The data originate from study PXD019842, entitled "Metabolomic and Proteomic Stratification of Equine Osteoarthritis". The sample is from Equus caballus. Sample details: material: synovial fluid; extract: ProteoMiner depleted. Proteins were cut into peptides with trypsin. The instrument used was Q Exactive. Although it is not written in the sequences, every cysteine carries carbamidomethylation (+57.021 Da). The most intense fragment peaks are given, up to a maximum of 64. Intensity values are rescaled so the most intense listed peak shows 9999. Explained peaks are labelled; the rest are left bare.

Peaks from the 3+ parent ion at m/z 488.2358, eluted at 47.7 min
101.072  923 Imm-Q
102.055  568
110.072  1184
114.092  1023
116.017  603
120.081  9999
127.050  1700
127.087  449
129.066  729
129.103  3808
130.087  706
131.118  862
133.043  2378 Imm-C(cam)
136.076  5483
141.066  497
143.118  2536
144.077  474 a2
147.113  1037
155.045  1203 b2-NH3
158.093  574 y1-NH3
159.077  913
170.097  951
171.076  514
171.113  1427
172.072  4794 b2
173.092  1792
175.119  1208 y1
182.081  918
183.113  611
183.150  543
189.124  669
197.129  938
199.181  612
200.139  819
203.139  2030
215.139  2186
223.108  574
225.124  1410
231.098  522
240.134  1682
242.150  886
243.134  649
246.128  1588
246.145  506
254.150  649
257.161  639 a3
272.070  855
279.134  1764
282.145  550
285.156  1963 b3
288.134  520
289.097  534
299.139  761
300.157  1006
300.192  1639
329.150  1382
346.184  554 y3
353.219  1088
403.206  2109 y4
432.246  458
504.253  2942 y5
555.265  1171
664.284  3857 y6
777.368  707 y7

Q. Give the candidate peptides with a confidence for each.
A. {"GNLLQCICTGNGR": 0.99}

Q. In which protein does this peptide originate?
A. Fibronectin (FN1, Q28377), residues 253 to 265.

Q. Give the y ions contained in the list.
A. y1, y3, y4, y5, y6 and y7.

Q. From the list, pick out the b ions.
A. b2 and b3.

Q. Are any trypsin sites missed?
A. Count: 0.